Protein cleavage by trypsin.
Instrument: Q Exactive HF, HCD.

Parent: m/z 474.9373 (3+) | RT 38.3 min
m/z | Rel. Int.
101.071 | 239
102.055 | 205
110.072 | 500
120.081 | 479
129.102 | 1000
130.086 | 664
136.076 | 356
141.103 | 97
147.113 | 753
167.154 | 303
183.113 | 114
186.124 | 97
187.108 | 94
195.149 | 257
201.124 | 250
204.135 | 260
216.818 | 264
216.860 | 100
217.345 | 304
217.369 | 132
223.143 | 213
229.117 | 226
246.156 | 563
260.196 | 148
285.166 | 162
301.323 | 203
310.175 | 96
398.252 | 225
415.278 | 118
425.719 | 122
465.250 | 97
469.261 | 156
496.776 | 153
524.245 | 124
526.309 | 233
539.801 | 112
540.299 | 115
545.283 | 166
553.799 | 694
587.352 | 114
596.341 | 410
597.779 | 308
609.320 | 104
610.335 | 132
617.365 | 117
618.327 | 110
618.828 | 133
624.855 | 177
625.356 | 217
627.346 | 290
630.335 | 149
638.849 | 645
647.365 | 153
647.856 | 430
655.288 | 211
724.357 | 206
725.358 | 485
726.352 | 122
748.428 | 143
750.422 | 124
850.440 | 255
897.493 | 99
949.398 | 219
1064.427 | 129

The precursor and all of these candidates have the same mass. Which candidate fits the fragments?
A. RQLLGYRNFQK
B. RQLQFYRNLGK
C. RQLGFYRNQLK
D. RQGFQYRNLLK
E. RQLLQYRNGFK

Answer: B (RQLQFYRNLGK). The matched b and y ions number 4 for A, 11 for B, 5 for C, 4 for D and 5 for E.

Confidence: confident
Peaks accounted for:
m/z 101.07: immonium Q
m/z 120.08: immonium F
m/z 129.10: y1-H2O
m/z 130.09: y1-NH3
m/z 136.08: immonium Y
m/z 147.11: y1
m/z 186.12: y2-H2O
m/z 187.11: y2-NH3
m/z 204.14: y2
m/z 285.17: b2
m/z 398.25: b3
m/z 469.26: p-NH3 3+
m/z 496.78: b7 2+
m/z 526.31: b4
m/z 545.28: b8-NH3 2+
m/z 553.80: b8 2+
m/z 610.34: b9 2+
m/z 630.34: b10-NH3 2+
m/z 638.85: b10 2+
m/z 750.42: y6
m/z 897.49: y7